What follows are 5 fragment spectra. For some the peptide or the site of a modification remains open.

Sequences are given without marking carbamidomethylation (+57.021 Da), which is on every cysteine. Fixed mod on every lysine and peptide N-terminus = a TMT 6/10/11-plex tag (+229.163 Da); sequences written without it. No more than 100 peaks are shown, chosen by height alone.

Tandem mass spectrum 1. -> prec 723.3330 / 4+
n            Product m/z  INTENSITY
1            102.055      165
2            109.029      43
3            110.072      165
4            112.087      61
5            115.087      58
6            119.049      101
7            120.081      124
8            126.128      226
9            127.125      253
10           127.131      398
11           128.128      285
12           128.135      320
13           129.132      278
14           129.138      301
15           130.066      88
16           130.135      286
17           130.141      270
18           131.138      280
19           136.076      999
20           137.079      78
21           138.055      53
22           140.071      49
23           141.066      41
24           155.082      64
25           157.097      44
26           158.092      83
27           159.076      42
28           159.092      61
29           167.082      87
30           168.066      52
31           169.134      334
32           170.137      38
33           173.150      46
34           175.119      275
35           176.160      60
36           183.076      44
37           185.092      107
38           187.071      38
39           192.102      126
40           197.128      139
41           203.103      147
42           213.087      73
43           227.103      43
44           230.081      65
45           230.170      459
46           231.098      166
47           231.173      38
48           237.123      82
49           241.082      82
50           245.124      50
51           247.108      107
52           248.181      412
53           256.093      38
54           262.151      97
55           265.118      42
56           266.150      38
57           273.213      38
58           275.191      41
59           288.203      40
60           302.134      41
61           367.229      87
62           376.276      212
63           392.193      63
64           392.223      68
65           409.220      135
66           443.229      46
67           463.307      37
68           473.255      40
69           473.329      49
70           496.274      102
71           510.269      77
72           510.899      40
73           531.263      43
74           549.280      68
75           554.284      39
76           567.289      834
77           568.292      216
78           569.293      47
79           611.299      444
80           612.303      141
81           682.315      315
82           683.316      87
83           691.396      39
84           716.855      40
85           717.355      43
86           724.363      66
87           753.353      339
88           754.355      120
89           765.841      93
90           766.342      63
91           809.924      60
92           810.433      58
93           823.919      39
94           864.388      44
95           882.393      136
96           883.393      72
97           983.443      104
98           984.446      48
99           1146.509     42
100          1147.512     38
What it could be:
  HEDNRRSWAS(ph)PVYTEADGTFSR, 0.65
  HEDNRRS(ph)WASPVYTEADGTFSR, 0.35
Fragment ions (first sequence):
102.055,imm. E
110.072,imm. H
112.087,imm. R-NH3
120.081,imm. F
126.128,reporter
127.125,reporter
127.131,reporter
128.128,reporter
128.135,reporter
129.132,reporter
129.138,reporter
130.135,reporter
130.141,reporter
131.138,reporter
136.076,imm. Y
137.079,imm. Y iso1
141.066,int GT-H2O
158.092,y(1)-NH3
159.076,int GT
159.092,imm. W
169.134,int PV-CO
170.137,int PV-CO iso1
175.119,y(1)
187.071,int AD
197.128,int PV
203.103,int TE-CO
213.087,int TE-H2O
230.081,int DN
230.170,tag ion
231.098,int TE
231.173,tag ion iso1
237.123,int YT-CO
245.124,y(2)-NH3
247.108,int YT-H2O
262.151,y(2)
265.118,int YT
302.134,int TEA
367.229,b(1)
392.193,y(3)-NH3
409.220,y(3)
496.274,b(2)
510.269,y(4)
549.280,y(5)-H2O
554.284,b(7)-NH3(2+)
567.289,y(5)
568.292,y(5) iso1
569.293,y(5) iso2
611.299,b(3)
612.303,b(3) iso1
682.315,y(6)
683.316,y(6) iso1
753.353,y(7)
754.355,y(7) iso1
765.841,b(10)-H2O(2+)
766.342,b(10)-H2O(2+) iso1
823.919,b(12)-H3PO4(2+)
882.393,y(8)
883.393,y(8) iso1
983.443,y(9)
984.446,y(9) iso1
1146.509,y(10)
1147.512,y(10) iso1

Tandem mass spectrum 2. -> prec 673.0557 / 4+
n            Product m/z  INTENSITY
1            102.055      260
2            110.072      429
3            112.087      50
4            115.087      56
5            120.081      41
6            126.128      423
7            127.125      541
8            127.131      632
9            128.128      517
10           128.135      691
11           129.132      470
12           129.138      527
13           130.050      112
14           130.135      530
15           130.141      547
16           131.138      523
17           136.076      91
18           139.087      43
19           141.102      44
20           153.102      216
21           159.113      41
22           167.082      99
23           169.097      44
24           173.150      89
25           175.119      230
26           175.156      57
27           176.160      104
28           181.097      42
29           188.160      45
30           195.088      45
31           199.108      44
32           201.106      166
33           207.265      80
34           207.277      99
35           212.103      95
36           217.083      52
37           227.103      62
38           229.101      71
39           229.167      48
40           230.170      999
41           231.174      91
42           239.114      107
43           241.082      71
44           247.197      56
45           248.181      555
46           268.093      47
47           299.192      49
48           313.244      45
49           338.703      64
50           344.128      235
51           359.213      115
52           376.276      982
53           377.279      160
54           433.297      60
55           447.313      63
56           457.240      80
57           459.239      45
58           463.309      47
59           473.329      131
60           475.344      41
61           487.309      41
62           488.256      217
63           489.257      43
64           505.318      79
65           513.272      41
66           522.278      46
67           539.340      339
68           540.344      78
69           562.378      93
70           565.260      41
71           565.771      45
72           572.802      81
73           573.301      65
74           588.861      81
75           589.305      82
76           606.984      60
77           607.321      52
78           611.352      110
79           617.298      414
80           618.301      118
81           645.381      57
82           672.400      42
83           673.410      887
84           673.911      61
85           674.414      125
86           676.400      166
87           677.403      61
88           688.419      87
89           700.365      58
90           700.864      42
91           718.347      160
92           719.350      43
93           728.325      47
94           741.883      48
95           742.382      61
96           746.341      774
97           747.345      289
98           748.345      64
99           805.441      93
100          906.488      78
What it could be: unidentified

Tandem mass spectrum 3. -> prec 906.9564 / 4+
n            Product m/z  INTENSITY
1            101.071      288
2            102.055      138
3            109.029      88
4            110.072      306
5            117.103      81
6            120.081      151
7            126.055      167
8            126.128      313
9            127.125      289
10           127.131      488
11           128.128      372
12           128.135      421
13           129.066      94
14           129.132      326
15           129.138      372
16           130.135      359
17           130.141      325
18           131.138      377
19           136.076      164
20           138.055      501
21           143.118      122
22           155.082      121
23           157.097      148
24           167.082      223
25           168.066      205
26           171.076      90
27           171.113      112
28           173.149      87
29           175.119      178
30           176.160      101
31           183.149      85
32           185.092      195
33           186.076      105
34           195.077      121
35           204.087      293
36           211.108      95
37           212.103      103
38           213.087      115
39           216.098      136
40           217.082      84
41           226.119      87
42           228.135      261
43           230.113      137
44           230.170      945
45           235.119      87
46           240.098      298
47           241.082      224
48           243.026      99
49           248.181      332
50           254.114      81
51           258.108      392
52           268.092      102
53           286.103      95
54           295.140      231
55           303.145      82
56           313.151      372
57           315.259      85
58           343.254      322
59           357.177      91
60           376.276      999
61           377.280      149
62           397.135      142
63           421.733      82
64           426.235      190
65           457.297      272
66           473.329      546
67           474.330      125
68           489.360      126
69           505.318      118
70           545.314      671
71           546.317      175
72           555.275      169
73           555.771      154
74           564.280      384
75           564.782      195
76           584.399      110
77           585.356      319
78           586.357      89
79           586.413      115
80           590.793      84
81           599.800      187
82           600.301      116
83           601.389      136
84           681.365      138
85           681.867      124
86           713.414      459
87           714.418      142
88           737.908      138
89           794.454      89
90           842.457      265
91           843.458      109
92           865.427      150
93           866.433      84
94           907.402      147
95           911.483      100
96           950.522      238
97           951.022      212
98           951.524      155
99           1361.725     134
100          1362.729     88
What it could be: none found

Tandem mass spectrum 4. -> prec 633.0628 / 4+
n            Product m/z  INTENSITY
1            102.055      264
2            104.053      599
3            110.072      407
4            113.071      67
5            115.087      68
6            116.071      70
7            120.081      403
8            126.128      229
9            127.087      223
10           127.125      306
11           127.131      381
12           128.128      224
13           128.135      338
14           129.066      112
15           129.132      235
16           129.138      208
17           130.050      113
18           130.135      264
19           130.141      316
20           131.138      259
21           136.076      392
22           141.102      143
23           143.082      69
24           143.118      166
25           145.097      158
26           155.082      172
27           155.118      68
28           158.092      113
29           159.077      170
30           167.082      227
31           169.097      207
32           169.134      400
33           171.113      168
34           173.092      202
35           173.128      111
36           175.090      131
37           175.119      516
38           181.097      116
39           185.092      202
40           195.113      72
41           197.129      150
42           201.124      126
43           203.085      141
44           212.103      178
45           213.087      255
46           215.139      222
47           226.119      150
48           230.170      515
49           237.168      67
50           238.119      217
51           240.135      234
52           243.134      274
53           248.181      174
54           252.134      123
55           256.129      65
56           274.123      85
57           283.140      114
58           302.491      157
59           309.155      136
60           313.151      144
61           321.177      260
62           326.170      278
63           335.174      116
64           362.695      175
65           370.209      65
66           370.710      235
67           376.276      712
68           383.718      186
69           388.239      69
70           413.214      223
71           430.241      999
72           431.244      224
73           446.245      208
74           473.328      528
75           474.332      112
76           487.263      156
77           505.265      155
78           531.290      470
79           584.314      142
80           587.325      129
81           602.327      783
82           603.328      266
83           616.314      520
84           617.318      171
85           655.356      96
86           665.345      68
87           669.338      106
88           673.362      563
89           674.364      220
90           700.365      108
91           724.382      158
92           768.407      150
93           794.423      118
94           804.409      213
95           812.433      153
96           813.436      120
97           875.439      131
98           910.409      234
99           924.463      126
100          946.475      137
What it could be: unknown

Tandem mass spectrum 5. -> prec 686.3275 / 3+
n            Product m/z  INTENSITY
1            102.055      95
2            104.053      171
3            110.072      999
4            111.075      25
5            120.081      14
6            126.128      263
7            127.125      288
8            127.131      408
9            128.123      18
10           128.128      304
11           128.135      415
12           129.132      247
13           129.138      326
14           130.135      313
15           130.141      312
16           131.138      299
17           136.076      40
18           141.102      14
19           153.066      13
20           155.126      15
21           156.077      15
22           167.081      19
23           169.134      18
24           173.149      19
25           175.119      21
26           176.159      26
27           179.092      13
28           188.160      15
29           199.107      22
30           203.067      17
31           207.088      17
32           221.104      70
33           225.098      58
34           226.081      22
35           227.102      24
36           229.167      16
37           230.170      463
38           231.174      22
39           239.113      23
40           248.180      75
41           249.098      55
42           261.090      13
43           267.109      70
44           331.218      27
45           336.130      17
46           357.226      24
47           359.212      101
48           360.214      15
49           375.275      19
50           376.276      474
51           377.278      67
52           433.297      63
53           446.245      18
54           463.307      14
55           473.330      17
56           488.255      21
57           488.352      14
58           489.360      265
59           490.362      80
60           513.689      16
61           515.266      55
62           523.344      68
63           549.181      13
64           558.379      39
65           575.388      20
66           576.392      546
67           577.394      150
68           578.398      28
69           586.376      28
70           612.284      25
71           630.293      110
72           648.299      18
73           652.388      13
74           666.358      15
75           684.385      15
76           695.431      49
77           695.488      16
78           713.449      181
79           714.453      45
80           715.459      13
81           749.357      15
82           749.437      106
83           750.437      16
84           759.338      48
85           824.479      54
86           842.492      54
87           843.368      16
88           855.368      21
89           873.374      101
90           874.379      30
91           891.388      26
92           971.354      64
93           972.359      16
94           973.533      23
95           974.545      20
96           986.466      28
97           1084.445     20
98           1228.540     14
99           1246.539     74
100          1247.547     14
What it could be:
  ESS(ph)DENLMEHSLK, 0.95
  ES(ph)SDENLMEHSLK, 0.05
Source protein: Bone morphogenetic protein receptor type-2 (BMPR2, Q13873)
Fragment ions (first sequence):
102.055,imm. E
104.053,imm. M
110.072,imm. H
111.075,imm. H iso1
126.128,reporter
127.125,reporter
127.131,reporter
128.123,reporter
128.128,reporter
128.135,reporter
129.132,reporter
129.138,reporter
130.135,reporter
130.141,reporter
131.138,reporter
207.088,int HS-H2O
225.098,int HS
230.170,tag ion
231.174,tag ion iso1
239.113,int EH-CO
249.098,int EH-H2O
261.090,int ME
267.109,int EH
331.218,a(1)
357.226,y(4)(2+)
359.212,b(1)
360.214,b(1) iso1
376.276,y(1)
377.278,y(1) iso1
446.245,b(2)
489.360,y(2)
490.362,y(2) iso1
515.266,b(3)-H3PO4
558.379,y(3)-H2O
576.392,y(3)
577.394,y(3) iso1
578.398,y(3) iso2
630.293,b(4)-H3PO4
695.431,y(4)-H2O
713.449,y(4)
714.453,y(4) iso1
715.459,y(4) iso2
759.338,b(5)-H3PO4
824.479,y(5)-H2O
842.492,y(5)
873.374,b(6)-H3PO4
874.379,b(6)-H3PO4 iso1
971.354,b(6)
972.359,b(6) iso1
973.533,y(6)
974.545,y(6) iso1
986.466,b(7)-H3PO4
1084.445,b(7)
1246.539,b(9)-H3PO4
1247.547,b(9)-H3PO4 iso1

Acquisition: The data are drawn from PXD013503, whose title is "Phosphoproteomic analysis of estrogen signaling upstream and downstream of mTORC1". The origin of the sample is Homo sapiens. Cells digested with trypsin, TMT-labelled, phosphopeptide-enriched and fractionated; LC-MS/MS on a Q Exactive. The spectra were recorded on Q Exactive.